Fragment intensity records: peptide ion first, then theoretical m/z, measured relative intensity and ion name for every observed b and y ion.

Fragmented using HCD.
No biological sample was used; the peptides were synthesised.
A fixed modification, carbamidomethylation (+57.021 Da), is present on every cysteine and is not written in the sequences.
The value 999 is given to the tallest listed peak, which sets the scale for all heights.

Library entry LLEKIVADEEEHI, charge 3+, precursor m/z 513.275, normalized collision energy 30
132.102	460	y1
227.175	629	b2
269.161	549	y2
356.218	80	b3
386.161	60	y6^2
398.203	240	y3
484.313	410	b4
527.246	330	y4
591.804	400	y10^2
597.397	390	b5
656.325	999	y11^2
696.465	230	b6
712.867	729	y12^2
767.503	120	b7
771.316	759	y6
842.353	999	y7
882.529	70	b8
941.421	879	y8
1054.505	480	y9
1182.600	50	y10

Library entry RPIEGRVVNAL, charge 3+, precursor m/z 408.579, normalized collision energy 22
132.102	150	y1
203.139	40	y2
254.161	20	b2
367.245	10	b3
404.743	30	b7^2
454.277	80	b8^2
511.299	440	b9^2
546.817	999	b10^2

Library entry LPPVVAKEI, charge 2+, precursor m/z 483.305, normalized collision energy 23
132.102	20	y1
211.144	400	b2
308.197	20	b3
378.237	170	y7^2
389.239	20	y3
407.265	20	b4
417.758	40	b8^2
426.763	999	y8^2
460.277	30	y4
506.334	20	b5
559.345	50	y5
577.371	10	b6
658.413	30	y6
705.466	20	b7
755.466	939	y7
834.508	20	b8
852.519	50	y8

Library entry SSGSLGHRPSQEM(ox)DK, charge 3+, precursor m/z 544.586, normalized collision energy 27
147.113	30	y1
175.071	200	b2
232.093	20	b3
319.125	60	b4
391.699	60	b8^2
425.684	50	y7^2
432.209	20	b5
503.735	30	y8^2
572.264	150	y9^2
600.775	659	y10^2
657.317	330	y11^2
685.810	20	b13^2
700.833	190	y12^2
729.344	999	y13^2
743.323	70	b14^2
772.860	150	y14^2
850.361	70	y7

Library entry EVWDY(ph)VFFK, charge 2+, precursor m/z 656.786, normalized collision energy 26
147.113	80	y1
229.118	220	b2
294.181	110	y2
415.198	10	b3
441.250	130	y3
540.318	90	y4
542.731	999	y7^2
592.265	30	y8^2
783.348	220	y5
898.375	589	y6
1084.454	779	y7

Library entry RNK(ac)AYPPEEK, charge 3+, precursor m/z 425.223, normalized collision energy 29
147.113	110	y1
221.132	330	b3^2
256.651	40	b4^2
271.151	10	b2
276.155	100	y2
300.155	240	y5^2
405.198	20	y3
441.257	509	b3
502.251	450	y4
512.294	959	b4
599.304	999	y5
675.357	230	b5
762.367	60	y6

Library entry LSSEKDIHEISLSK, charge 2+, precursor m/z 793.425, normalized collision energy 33
147.113	833	y1
201.123	333	b2
234.145	999	y2
347.229	250	y3
434.261	749	y4
520.256	416	b9^2
585.330	416	y10^2
620.314	333	b11^2
660.320	583	b6
676.388	416	y6
693.367	500	y12^2
736.883	333	y13^2
773.404	416	b7
813.446	500	y7
926.531	333	y8
1041.557	749	y9
1152.589	583	b10
1169.652	500	y10

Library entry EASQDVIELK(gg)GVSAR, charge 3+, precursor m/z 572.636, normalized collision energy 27
175.119	40	y1
201.087	80	b2
246.156	40	y2
333.188	290	y3
366.212	519	y6^2
422.754	400	y7^2
432.257	110	y4
487.275	220	y8^2
489.278	999	y5
531.205	30	b5
543.817	310	y9^2
593.351	90	y10^2
630.273	40	b6
650.865	190	y11^2
714.894	60	y12^2
731.416	200	y6
743.357	30	b7
758.410	170	y13^2
793.928	20	y14^2
844.500	110	y7
872.400	20	b8
973.543	140	y8
1086.627	60	y9
1300.722	10	y11